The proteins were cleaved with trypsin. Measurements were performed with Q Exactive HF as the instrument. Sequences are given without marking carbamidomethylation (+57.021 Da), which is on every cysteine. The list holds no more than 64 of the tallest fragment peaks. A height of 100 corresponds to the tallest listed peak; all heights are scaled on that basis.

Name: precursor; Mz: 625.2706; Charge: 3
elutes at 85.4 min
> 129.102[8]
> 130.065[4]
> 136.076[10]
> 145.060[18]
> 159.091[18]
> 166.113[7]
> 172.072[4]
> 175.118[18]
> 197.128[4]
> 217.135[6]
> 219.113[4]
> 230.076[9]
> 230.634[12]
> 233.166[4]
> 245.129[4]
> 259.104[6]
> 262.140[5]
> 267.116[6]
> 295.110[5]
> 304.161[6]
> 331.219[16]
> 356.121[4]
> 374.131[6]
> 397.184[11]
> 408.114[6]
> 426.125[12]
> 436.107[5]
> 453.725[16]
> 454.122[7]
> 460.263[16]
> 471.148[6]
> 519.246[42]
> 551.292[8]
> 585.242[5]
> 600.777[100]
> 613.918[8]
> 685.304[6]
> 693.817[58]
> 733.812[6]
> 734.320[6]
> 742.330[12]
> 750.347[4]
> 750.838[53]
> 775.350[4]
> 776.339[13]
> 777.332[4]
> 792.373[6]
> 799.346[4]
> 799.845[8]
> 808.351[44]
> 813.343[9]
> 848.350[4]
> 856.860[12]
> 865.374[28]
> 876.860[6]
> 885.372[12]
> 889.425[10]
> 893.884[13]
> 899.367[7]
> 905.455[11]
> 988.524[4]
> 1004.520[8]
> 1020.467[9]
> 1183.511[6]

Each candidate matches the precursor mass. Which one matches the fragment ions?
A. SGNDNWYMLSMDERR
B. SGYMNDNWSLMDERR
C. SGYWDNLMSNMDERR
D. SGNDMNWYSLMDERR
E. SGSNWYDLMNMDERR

SGNDNWYMLSMDERR, choice A. b and y ions matched: 17 for A, 9 for B, 8 for C, 13 for D and 8 for E.

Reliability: 99%
Marked peaks:
- y9++, 600.777
- y10++, 693.817
- y11++, 750.838
- y12++, 808.351
- y8++, 519.246
- y13++, 865.374
- b2, 145.060
- y1, 175.118
- imm(W), 159.091
- y2, 331.219
- y7++, 453.725
- y3, 460.263
- y14++, 893.884
- y6-NH3, 776.339
- y14-NH3++, 885.372
- y11-NH3++, 742.330
- y3++, 230.634
- y13-NH3++, 856.860
- y6++, 397.184
- imm(Y), 136.076
- y7-NH3, 889.425
- internal-ND, 230.076
- y8-NH3, 1020.467
- y12-NH3++, 799.845
- y2++, 166.113
- y10-NH3++, 685.304
- internal-YM-CO, 267.116
- y9-NH3, 1183.511
- internal-ML-CO, 217.135
- b4, 374.131
- b5-NH3, 471.148
- b3, 259.104
- internal-YM, 295.110
- internal-GN, 172.072
- b4-H2O, 356.121
- y12-H2O++, 799.346
- internal-ML, 245.129
- y6-H2O, 775.350